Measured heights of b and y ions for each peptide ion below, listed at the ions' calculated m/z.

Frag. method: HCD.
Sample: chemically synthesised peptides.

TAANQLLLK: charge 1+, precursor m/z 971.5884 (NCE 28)
260.197 (143)[y2+]  373.281 (372)[y3+]  486.231 (483)[b5+]  486.365 (513)[y4+]
599.315 (791)[b6+]  614.424 (213)[y5+]  712.399 (999)[b7+]  728.466 (258)[y6+]
799.504 (272)[y7+]  825.483 (412)[b8+]

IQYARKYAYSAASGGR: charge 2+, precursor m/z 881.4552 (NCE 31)
175.119 (678)[y1+]  242.150 (997)[b2+]  289.162 (202)[y3+]  376.194 (265)[y4+]
405.213 (418)[b3+]  447.231 (250)[y5+]  476.250 (187)[b4+]  518.268 (291)[y6+]
605.300 (234)[y7+]  632.352 (559)[b5+]  643.834 (145)[y12++]  679.352 (196)[y13++]
760.446 (213)[b6+]  760.884 (158)[y14++]  768.363 (311)[y8+]  839.401 (698)[y9+]
994.547 (191)[b8+]  1002.464 (999)[y10+]  1130.559 (891)[y11+]  1315.679 (185)[b11+]
1587.791 (237)[b15+]

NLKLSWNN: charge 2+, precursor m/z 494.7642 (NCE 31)
133.061 (999)[y1+]  228.134 (291)[b2+]  247.104 (298)[y2+]  356.229 (90)[b3+]
433.183 (43)[y3+]  469.313 (283)[b4+]  520.215 (21)[y4+]  556.345 (171)[b5+]
742.425 (154)[b6+]  761.394 (445)[y6+]  856.468 (120)[b7+]  874.478 (40)[y7+]

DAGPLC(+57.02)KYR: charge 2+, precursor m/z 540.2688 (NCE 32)
175.119 (85)[y1+]  187.071 (180)[b2+]  244.093 (57)[b3+]  313.658 (19)[y4++]
338.182 (93)[y2+]  341.146 (36)[b4+]  370.200 (25)[y5++]  418.726 (581)[y6++]
447.237 (999)[y7++]  454.230 (47)[b5+]  466.277 (117)[y3+]  482.755 (369)[y8++]
614.260 (9)[b6+]  626.308 (363)[y4+]  739.392 (174)[y5+]  836.445 (222)[y6+]
893.466 (223)[y7+]  905.419 (13)[b8+]  964.503 (5)[y8+]

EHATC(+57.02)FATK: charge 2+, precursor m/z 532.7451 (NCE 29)
147.113 (363)[y1+]  248.160 (250)[y2+]  267.109 (510)[b2+]  319.198 (49)[y3+]
338.146 (176)[b3+]  466.266 (49)[y4+]  468.224 (401)[y8++]  626.297 (73)[y5+]
727.344 (431)[y6+]  798.381 (999)[y7+]  817.330 (44)[b7+]

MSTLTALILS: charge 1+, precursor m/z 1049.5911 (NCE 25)
219.134 (14)[y2+]  320.127 (19)[b3+]  332.218 (14)[y3+]  433.212 (42)[b4+]
445.302 (14)[y4+]  534.259 (70)[b5+]  605.296 (369)[b6+]  718.380 (999)[b7+]
831.464 (771)[b8+]  944.549 (236)[b9+]

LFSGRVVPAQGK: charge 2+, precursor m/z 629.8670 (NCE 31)
147.113 (313)[y1+]  204.134 (752)[y2+]  261.160 (126)[b2+]  332.193 (163)[y3+]
348.192 (25)[b3+]  380.229 (32)[b7++]  403.230 (59)[y4+]  428.756 (40)[b8++]
456.275 (18)[y9++]  464.274 (20)[b9++]  499.791 (89)[y10++]  500.283 (806)[y5+]
528.303 (38)[b10++]  556.814 (49)[b11++]  561.314 (71)[b5+]  573.325 (231)[y11++]
599.351 (55)[y6+]  660.383 (103)[b6+]  698.420 (39)[y7+]  759.451 (999)[b7+]
856.504 (30)[b8+]  911.542 (43)[y9+]  927.541 (534)[b9+]  998.574 (269)[y10+]
1055.600 (549)[b10+]  1112.621 (229)[b11+]  1145.643 (80)[y11+]

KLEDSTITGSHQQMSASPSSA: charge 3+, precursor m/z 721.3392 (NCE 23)
177.087 (214)[y2+]  242.186 (6)[b2+]  264.119 (28)[y3+]  361.172 (602)[y4+]
371.229 (7)[b3+]  394.213 (2)[b7++]  444.737 (3)[b8++]  448.204 (101)[y5+]
486.256 (25)[b4+]  519.241 (7)[y6+]  573.288 (5)[b5+]  585.293 (4)[b11++]
606.273 (13)[y7+]  649.323 (14)[b12++]  674.336 (15)[b6+]  688.299 (1)[y14++]
713.352 (82)[b13++]  737.313 (4)[y8+]  778.872 (122)[b14++]  787.420 (23)[b7+]
795.365 (2)[y16++]  822.388 (74)[b15++]  857.907 (259)[b16++]  901.423 (999)[b17++]
945.489 (2)[b9+]  949.949 (8)[b18++]  993.465 (159)[b19++]  1032.521 (5)[b10+]
1036.981 (5)[b20++]  1169.580 (7)[b11+]  1297.638 (6)[b12+]  1556.737 (2)[b14+]

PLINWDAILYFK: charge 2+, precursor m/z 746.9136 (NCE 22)
147.113 (90)[y1+]  211.144 (956)[b2+]  294.181 (273)[y2+]  324.228 (332)[b3+]
438.271 (226)[b4+]  457.245 (358)[y3+]  570.329 (238)[y4+]  624.350 (110)[b5+]
869.477 (338)[y7+]  923.499 (114)[b8+]  1036.583 (83)[b9+]  1055.556 (250)[y8+]
1169.599 (999)[y9+]  1282.683 (930)[y10+]  1395.767 (97)[y11+]

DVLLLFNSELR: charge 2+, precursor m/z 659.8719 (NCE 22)
175.119 (41)[y1+]  215.103 (299)[b2+]  288.203 (50)[y2+]  328.187 (713)[b3+]
417.246 (33)[y3+]  439.740 (35)[y7++]  441.271 (654)[b4+]  496.282 (80)[y8++]
504.278 (90)[y4+]  552.824 (412)[y9++]  554.355 (340)[b5+]  602.358 (3)[y10++]
618.321 (262)[y5+]  701.423 (92)[b6+]  765.389 (999)[y6+]  815.466 (14)[b7+]
878.473 (894)[y7+]  902.498 (19)[b8+]  991.557 (447)[y8+]  1031.541 (11)[b9+]
1104.641 (139)[y9+]  1144.625 (14)[b10+]

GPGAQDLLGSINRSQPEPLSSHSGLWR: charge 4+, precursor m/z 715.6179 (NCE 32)
155.081 (620)[b2+]  175.119 (308)[y1+]  212.103 (781)[b3+]  283.140 (618)[b4+]
361.198 (76)[y2+]  378.201 (355)[y6++]  411.199 (199)[b5+]  421.717 (194)[y7++]
465.233 (297)[y8++]  521.775 (53)[y9++]  526.226 (128)[b6+]  531.304 (336)[y4+]
570.301 (999)[y10++]  618.336 (842)[y5+]  639.310 (134)[b7+]  640.341 (109)[b13++]
655.341 (111)[y17+++]  683.349 (336)[y12++]  683.857 (288)[b14++]  684.352 (266)[y18+++]
703.359 (581)[y19+++]  741.054 (305)[y20+++]  747.378 (60)[y13++]  747.887 (154)[b15++]
752.394 (133)[b8+]  755.395 (325)[y6+]  778.749 (116)[y21+++]  817.091 (138)[y22+++]
842.427 (319)[y7+]  859.777 (105)[y23+++]  860.934 (216)[b17++]  896.447 (73)[b10+]
902.463 (91)[y25+++]  925.966 (99)[y16++]  929.459 (545)[y8+]  982.508 (85)[y17++]
1026.025 (138)[y18++]  1042.543 (147)[y9+]  1054.535 (745)[y19++]  1111.077 (393)[y20++]
1139.596 (601)[y10+]  1167.619 (123)[y21++]  1225.133 (64)[y22++]  1268.638 (60)[y11+]
1365.691 (131)[y12+]  1366.707 (89)[b14+]

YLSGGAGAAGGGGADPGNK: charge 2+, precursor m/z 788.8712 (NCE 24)
147.113 (26)[y1+]  261.156 (26)[y2+]  277.155 (167)[b2+]  318.177 (21)[y3+]
364.187 (71)[b3+]  415.230 (999)[y4+]  421.208 (20)[b4+]  478.230 (33)[b5+]
530.257 (83)[y5+]  549.267 (130)[b6+]  550.260 (27)[y14++]  578.771 (23)[y15++]
601.294 (13)[y6+]  606.288 (35)[b7+]  607.281 (91)[y16++]  650.797 (405)[y17++]
658.315 (62)[y7+]  677.325 (129)[b8+]  707.339 (57)[y18++]  715.337 (62)[y8+]
748.362 (138)[b9+]  772.358 (119)[y9+]  805.384 (34)[b10+]  829.380 (432)[y10+]
862.405 (27)[b11+]  900.417 (395)[y11+]  919.427 (16)[b12+]  971.454 (96)[y12+]
1028.476 (370)[y13+]  1047.485 (37)[b14+]  1099.513 (80)[y14+]  1156.534 (74)[y15+]
1162.512 (329)[b15+]  1213.556 (97)[y16+]  1300.588 (217)[y17+]  1430.630 (16)[b18+]

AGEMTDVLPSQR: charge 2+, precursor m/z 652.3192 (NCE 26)
129.066 (53)[b2+]  175.119 (25)[y1+]  258.108 (264)[b3+]  303.178 (9)[y2+]
389.149 (84)[b4+]  390.210 (37)[y3+]  458.248 (4)[y8++]  487.262 (999)[y4+]
490.197 (62)[b5+]  523.769 (22)[y9++]  588.290 (7)[y10++]  600.346 (483)[y5+]
605.224 (82)[b6+]  616.801 (5)[y11++]  699.415 (219)[y6+]  704.292 (124)[b7+]
814.442 (358)[y7+]  817.376 (128)[b8+]  914.429 (5)[b9+]  915.489 (428)[y8+]
1001.461 (3)[b10+]  1046.530 (123)[y9+]  1129.519 (2)[b11+]  1175.573 (6)[y10+]
1232.594 (2)[y11+]

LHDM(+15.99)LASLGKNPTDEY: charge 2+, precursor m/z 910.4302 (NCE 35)
182.081 (62)[y1+]  251.150 (999)[b2+]  311.124 (32)[y2+]  366.177 (463)[b3+]
426.151 (35)[y3+]  513.213 (271)[b4+]  527.198 (39)[y4+]  598.808 (53)[b11++]
624.251 (573)[y5+]  626.297 (183)[b5+]  647.335 (42)[b12++]  697.334 (188)[b6+]
697.858 (11)[b13++]  738.294 (78)[y6+]  755.372 (30)[b14++]  784.366 (103)[b7+]
785.359 (15)[y14++]  819.893 (15)[b15++]  853.888 (21)[y15++]  866.389 (43)[y7+]
897.450 (74)[b8+]  923.411 (123)[y8+]  954.471 (74)[b9+]  1036.495 (38)[y9+]
1082.566 (42)[b10+]  1123.527 (63)[y10+]  1194.564 (46)[y11+]  1196.609 (46)[b11+]
1307.648 (18)[y12+]  1569.710 (22)[y14+]